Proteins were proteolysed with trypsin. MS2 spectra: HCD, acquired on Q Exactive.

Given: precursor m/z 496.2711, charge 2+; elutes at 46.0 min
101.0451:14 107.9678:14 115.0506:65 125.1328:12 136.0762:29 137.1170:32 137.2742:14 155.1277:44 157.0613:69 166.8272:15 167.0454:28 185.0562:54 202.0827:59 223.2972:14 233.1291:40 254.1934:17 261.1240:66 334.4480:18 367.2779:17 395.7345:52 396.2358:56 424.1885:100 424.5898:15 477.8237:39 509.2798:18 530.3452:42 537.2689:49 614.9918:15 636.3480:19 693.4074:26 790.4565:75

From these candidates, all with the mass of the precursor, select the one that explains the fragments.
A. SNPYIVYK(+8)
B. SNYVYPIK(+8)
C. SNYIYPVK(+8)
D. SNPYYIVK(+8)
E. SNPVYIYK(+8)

(D)

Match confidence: 0.99
Fragment assignments:
y1	155.1277
y2	254.1934
y3	367.2779
y4	530.3452
y5	693.4074
y6	790.4565
y6²⁺	395.7345
b2	202.0827
y1-H2O	137.1170
b2-NH3	185.0562
internal-PYY	424.1885
internal-PYYI	537.2689
immonium Y	136.0762